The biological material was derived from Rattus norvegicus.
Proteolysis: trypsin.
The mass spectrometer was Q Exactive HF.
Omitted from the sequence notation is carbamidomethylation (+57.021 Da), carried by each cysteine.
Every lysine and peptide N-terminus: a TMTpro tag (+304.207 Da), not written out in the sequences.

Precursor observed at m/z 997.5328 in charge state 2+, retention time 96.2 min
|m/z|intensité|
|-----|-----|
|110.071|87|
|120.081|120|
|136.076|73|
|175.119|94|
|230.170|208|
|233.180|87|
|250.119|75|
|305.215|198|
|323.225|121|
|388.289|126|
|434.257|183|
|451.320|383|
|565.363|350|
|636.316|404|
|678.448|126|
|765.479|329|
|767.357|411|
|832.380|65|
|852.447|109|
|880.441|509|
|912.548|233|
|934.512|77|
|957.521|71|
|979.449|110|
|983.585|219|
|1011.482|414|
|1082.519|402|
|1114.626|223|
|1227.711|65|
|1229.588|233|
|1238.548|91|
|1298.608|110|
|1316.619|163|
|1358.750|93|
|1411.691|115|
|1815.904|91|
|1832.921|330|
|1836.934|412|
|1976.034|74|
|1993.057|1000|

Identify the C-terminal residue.
K, lysine.

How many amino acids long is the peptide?
The peptide has 12 residues.

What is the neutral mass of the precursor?
Evaluating 2 × (m/z − 1.00728) gives 1993.051 Da.

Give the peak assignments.
451.320 (y1+); 565.363 (y2+); 678.448 (y3+); 765.479 (y4+); 912.548 (y5+); 983.585 (y6+); 1114.626 (y7+); 1227.711 (y8+); 1358.750 (y9+); 434.257 (b1+); 636.316 (b3+); 767.357 (b4+); 880.441 (b5+); 1011.482 (b6+); 1082.519 (b7+); 1229.588 (b8+); 1316.619 (b9+); 1298.608 (b9-H2O+); 1411.691 (b10-H2O+); 852.447 (a5+); 120.081 (immonium F); 305.215 (whole tag)

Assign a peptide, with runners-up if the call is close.
ESDMIMAFSINK
Estimated probability: 99%